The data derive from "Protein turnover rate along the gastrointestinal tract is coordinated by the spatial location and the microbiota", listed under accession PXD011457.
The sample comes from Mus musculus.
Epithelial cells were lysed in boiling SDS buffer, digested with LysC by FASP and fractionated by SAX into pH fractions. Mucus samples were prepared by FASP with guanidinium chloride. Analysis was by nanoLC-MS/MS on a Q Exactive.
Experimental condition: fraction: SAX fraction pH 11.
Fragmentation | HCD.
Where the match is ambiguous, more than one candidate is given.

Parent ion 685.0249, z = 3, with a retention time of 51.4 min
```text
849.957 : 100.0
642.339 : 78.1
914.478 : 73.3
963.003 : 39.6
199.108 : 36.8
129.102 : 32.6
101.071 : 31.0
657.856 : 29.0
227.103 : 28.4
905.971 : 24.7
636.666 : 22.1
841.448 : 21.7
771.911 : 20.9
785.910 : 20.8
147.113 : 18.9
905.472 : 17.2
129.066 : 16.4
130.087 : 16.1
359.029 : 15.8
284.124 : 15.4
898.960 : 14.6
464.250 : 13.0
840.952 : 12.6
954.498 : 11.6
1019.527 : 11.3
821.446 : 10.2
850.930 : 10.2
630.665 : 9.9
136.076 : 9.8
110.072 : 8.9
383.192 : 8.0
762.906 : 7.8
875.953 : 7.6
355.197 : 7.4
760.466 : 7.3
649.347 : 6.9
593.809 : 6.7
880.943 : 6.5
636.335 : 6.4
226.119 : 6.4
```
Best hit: GAPEGVIDRC[+57.0215]THIRVGSTK, 90%
PTMs: carbamidomethylation on C10 | Cleavages seen: 8 of 18 | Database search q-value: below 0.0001 | Organism: Mus musculus | Precursor neutral mass: 2052.053 Da | Stretches of unproven order: G1-A2, I7-D8, R9-H12, I13-T18
Peak assignments:
y15²⁺ 849.957
y17³⁺ 642.339
y16²⁺ 914.478
y17²⁺ 963.003
internal PE-CO 199.108
y1-H2O 129.102
a2 101.071
y11²⁺ 657.856
internal PE 227.103
y16-NH3²⁺ 905.971
y15-NH3²⁺ 841.448
y13²⁺ 771.911
y1 147.113
y16-H2O²⁺ 905.472
b2 129.066
y1-NH3 130.087
internal PEG 284.124
y15-H2O²⁺ 840.952
y17-NH3²⁺ 954.498
y14²⁺ 821.446
b16-H2O²⁺ 850.930
imm H 110.072
internal PEGV 383.192
y13-H2O²⁺ 762.906
y7 760.466
y11-NH3²⁺ 649.347
b3 226.119